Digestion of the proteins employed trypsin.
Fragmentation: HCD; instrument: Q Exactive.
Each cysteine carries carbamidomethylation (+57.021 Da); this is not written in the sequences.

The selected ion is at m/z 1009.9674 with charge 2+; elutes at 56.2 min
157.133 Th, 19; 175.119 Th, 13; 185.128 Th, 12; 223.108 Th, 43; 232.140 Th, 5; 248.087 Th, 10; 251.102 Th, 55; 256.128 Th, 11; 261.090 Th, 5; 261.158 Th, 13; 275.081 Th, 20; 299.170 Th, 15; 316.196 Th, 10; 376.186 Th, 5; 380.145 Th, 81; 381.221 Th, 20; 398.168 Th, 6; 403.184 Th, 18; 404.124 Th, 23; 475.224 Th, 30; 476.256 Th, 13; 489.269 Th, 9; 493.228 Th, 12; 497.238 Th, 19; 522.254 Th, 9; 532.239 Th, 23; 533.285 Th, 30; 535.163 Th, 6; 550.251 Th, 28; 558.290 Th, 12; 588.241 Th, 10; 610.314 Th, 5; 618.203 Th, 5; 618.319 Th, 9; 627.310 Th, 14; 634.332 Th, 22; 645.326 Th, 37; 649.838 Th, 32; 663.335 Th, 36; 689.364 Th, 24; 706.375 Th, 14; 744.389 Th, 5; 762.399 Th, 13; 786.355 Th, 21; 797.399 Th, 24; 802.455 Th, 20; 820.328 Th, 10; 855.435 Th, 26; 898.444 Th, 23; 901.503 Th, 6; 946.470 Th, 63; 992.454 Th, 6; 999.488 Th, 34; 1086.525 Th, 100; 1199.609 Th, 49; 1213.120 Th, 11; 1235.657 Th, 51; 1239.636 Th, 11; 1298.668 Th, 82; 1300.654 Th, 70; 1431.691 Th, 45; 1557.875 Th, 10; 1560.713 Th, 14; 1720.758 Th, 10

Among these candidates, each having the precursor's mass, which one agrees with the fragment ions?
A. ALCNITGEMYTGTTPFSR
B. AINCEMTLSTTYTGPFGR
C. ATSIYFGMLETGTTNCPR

Choice B, AINCEMTLSTTYTGPFGR. Looking at matched b and y ions, we get 3 for A, 18 for B and 1 for C.

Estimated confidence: confident, 99%
Marked peaks: 175.119 = y1, 232.140 = y2, 476.256 = y4, 533.285 = y5, 634.332 = y6, 797.399 = y7, 898.444 = y8, 999.488 = y9, 1086.525 = y10, 1199.609 = y11, 1300.654 = y12, 1431.691 = y13, 1560.713 = y14, 1720.758 = y15, 185.128 = b2, 299.170 = b3, 588.241 = b5, 820.328 = b7, 157.133 = a2, 256.128 = int TGP, 404.124 = int NCE, 475.224 = int EMTL, 535.163 = int NCEM